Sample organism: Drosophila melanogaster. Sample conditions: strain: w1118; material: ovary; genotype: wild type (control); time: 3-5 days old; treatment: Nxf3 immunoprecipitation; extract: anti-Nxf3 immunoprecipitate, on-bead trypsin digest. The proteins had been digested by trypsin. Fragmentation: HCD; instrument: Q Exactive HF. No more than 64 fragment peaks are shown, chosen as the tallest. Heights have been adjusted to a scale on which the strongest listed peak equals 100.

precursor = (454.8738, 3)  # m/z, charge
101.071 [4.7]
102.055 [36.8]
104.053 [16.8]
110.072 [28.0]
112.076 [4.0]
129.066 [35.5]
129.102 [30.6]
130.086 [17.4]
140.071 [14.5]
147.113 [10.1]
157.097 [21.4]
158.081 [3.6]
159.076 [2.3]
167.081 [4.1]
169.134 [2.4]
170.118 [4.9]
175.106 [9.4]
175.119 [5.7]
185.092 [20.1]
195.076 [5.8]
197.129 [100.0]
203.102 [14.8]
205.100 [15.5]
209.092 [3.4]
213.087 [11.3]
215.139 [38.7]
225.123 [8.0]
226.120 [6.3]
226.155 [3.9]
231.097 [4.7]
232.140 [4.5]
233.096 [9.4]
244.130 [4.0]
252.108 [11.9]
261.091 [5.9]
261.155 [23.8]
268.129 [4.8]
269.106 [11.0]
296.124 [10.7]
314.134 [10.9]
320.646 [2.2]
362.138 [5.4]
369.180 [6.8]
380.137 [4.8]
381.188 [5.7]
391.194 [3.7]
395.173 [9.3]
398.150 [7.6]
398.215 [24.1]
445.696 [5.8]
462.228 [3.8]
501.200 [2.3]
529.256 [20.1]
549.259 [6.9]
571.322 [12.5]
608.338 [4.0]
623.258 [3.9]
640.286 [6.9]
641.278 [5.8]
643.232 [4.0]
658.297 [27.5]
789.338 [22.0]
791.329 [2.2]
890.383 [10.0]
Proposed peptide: EIETTMEMHNK - confident, 99%
Precursor mass error: +3.0 ppm; Intensity explained: 61%; Order not fixed by the main ion series: E1-T4
Peak assignments: 102.055 a1; 104.053 M immonium; 110.072 H immonium; 129.102 y1-H2O; 130.086 y1-NH3; 147.113 y1; 175.106 int. TT-CO; 185.092 int. TT-H2O; 203.102 int. TT; 205.100 int. TM-CO; 213.087 int. ET-H2O; 215.139 a2; 225.123 b2-H2O; 231.097 int. ET; 233.096 int. TM; 244.130 y2-NH3; 252.108 int. HN; 261.091 int. ME; 261.155 y2; 269.106 int. MH; 320.646 y5-H2O 2+; 362.138 int. TME; 380.137 int. EMH-H2O; 381.188 y3-NH3; 395.173 y6 2+; 398.150 int. EMH; 398.215 y3; 445.696 y7 2+; 529.256 y4; 640.286 y5-H2O; 658.297 y5; 789.338 y6; 890.383 y7